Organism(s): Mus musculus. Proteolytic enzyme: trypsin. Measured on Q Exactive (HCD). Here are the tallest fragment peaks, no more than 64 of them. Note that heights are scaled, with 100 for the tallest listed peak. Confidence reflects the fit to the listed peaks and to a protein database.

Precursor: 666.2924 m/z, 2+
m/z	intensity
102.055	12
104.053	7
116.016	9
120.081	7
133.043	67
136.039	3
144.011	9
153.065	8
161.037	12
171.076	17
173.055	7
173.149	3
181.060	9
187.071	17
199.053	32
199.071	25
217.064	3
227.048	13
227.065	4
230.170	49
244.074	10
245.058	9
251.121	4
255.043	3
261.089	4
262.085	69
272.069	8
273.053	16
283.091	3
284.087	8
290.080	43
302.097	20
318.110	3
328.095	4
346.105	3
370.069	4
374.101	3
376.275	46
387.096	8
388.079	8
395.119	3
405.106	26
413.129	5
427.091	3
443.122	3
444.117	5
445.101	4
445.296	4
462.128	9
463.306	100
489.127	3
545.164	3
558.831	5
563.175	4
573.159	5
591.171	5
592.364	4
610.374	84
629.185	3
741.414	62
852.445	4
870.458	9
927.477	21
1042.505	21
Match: C(+57.02)EDGEMFSK(+229.16)
Confidence: very high
Modifications: carbamidomethylation on C1 and a TMT 6/10/11-plex tag on K9 | Chemical formula: C52[13C]4H87N12[15N]O20S2 | Calculated monoisotopic mass: 1330.5736 Da | Error: -2.5 ppm | Share of listed intensity explained: 75% | Backbone bonds with an ion: 7 of 8 | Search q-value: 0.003 | From protein: CCN family member 1 (Ccn1, P18406) | Position in protein: 335-343 | Protein's organism: Mus musculus | Measured neutral mass: 1330.570 Da
Assigned peaks: 102.055: E immonium, 104.053: M immonium, 120.081: F immonium, 133.043: a1, 173.055: internal DG, 187.071: internal GE, 230.170: cleaved tag, 261.089: internal EM, 262.085: a2, 272.069: b2-H2O, 284.087: internal EDG-H2O, 290.080: b2, 302.097: internal EDG, 318.110: internal GEM, 376.275: y1, 387.096: b3-H2O, 405.106: b3, 444.117: b4-H2O, 445.296: y2-H2O, 462.128: b4, 463.306: y2, 563.175: a5, 573.159: b5-H2O, 591.171: b5, 592.364: y3-H2O, 610.374: y3, 741.414: y4, 852.445: y5-H2O, 870.458: y5, 927.477: y6, 1042.505: y7